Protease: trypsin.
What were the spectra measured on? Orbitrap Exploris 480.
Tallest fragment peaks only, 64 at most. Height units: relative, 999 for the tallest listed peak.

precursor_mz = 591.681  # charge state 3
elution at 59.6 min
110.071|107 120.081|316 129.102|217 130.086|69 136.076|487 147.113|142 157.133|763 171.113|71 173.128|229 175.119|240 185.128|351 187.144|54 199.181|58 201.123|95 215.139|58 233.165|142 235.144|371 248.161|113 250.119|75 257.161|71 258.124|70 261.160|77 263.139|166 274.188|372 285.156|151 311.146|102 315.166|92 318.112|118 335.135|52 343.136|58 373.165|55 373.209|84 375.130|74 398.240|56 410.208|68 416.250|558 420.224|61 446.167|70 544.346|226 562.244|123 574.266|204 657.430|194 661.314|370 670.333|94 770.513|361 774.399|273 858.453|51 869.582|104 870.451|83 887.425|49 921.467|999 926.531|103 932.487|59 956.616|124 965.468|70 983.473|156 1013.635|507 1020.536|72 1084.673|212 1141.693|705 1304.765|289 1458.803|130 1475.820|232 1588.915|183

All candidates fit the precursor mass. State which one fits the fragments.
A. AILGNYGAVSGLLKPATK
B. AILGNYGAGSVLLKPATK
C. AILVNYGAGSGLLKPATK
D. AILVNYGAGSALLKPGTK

Candidate B: AILGNYGAGSVLLKPATK. In terms of matched b and y ions, the counts are 13 for A, 15 for B, 9 for C and 5 for D.

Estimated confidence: 99%
Matched peaks:
y1-H2O 129.102
y1-NH3 130.086
imm(Y) 136.076
y1 147.113
a2 157.133
internal-LG 171.113
b2 185.128
y2 248.161
internal-LGN 285.156
internal-AGSV 315.166
internal-GNY 335.135
y4-H2O 398.240
y4 416.250
y5 544.346
y6 657.430
y7 770.513
y8 869.582
b10-NH3 887.425
y9 956.616
y10 1013.635
y11 1084.673
y12 1141.693
y13 1304.765
y15-NH3 1458.803
y15 1475.820
y16 1588.915